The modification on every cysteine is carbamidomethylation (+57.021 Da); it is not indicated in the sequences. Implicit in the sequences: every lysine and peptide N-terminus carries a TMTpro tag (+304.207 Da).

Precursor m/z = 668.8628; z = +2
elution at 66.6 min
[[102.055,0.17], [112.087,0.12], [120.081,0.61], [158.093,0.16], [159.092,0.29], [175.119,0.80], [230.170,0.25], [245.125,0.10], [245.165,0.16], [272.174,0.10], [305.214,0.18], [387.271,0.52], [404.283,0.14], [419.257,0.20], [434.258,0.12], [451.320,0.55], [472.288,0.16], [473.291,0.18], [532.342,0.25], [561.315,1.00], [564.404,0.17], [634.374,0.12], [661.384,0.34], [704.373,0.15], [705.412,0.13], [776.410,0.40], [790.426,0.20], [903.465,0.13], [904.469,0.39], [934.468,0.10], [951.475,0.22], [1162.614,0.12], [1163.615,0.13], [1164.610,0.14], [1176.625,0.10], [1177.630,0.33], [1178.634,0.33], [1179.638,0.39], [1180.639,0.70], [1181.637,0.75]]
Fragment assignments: 175.12: y1; 561.32: y4; 903.47: y7; 434.26: b1; 661.38: b3; 776.41: b4; 1162.61: b7; 158.09: y1-17; 245.13: y2-17; 102.06: Imm-E; 112.09: Imm-R-17; 159.09: Imm-W; 305.21: tag ion; 1163.62: b7 iso1; 1164.61: b7 iso2
Call: ENLDWLSR
How sure: 0.95
PTMs: only the fixed ones | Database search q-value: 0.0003 | Measured neutral mass: 1335.711 Da | Residues the ladder does not order: N2-L3, W5-S7
Looks chimeric with: VTEAMDVLR, charge 2, m/z 669.37; its peaks: 387.27: y3; 634.37: b3; 704.37: y6; 705.41: b4; 934.47: y8; 951.48: b6

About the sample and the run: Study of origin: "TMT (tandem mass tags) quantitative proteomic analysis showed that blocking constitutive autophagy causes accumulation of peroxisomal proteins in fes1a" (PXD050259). Species of origin: Arabidopsis thaliana. The enzyme used for digestion was trypsin. Fragmentation was carried out by HCD, with Q Exactive HF as the instrument.